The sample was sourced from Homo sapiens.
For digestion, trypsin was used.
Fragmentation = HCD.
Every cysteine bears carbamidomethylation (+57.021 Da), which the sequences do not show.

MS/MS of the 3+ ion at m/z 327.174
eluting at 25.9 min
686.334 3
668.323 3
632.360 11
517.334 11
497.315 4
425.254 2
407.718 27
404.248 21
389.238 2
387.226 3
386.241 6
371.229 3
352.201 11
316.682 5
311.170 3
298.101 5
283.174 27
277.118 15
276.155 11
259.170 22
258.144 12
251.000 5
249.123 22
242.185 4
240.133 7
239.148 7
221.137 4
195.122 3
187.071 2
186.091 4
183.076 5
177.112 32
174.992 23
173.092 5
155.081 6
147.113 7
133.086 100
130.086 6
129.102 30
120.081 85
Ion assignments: y1 +K at 147.113; y2 +E at 276.155; y3 +K at 404.248; y4 +L at 517.334; y4(2+) at 259.170; y5 +D at 632.360; y5(2+) at 316.682; y6(2+) +A at 352.201; b2 +FE at 277.118; y1-H2O at 129.102; y1-NH3 at 130.086; y2-H2O at 258.144; y3-H2O at 386.241; y3-NH3 at 387.226; y7-H2O(2+) at 407.718; a2 at 249.123; internal AD at 187.071; internal LK at 242.185; internal LKE at 371.229; F immonium at 120.081
Peptide: FEADLKEK
Probability correct: 99%
Other possibilities: -
Modified residues: none; Monoisotopic mass: 978.5022 Da; Backbone bonds with an ion: 6 of 7; Taxon: Homo sapiens; Neutral mass: 978.500 Da; Stretches of unproven order: F1-E2